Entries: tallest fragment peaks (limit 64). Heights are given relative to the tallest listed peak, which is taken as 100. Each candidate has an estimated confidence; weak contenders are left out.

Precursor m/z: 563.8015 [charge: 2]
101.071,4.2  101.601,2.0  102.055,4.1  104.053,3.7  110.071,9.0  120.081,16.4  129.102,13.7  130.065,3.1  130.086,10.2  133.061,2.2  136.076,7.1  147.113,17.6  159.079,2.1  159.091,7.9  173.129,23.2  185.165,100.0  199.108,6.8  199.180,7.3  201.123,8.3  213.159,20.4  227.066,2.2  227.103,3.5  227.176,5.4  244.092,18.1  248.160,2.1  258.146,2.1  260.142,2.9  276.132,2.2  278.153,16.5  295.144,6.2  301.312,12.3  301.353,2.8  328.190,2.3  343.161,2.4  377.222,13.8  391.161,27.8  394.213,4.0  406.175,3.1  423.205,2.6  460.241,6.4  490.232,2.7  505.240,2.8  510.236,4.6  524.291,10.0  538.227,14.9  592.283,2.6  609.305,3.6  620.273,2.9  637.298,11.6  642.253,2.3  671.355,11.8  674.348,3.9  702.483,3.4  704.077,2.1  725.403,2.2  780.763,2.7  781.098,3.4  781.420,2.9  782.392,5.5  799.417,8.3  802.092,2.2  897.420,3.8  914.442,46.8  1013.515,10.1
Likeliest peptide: LVDQFFVMK
Estimated probability: 0.99
Elemental formula: C54H83N11O13S; Share of listed intensity explained: 69%; Cleavages seen: 8 of 8; Species: Mus musculus
Peak labels: 101.07 Q immonium; 104.05 M immonium; 120.08 F immonium; 129.10 y1-H2O; 130.09 y1-NH3; 147.11 y1; 185.17 a2; 213.16 b2; 244.09 int. DQ; 260.14 y2-H2O; 276.13 int. QF; 278.15 y2; 295.14 int. FF; 328.19 b3; 343.16 int. VDQ; 377.22 y3; 391.16 int. DQF; 394.21 int. FFV; 423.21 int. QFF; 490.23 int. VDQF; 524.29 y4; 538.23 int. DQFF; 671.36 y5; 782.39 y6-NH3; 799.42 y6; 897.42 y7-NH3; 914.44 y7; 1013.52 y8

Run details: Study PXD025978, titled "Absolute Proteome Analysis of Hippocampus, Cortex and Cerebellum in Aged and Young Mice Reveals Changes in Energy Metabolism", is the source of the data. Species sampled: Mus musculus. The sample: strain: C57BL/10J; extract: SDS lysate, MED FASP LysC and trypsin digest. The protease used was trypsin. The mass spectrometer used was Q Exactive HF, with HCD as the fragmentation method.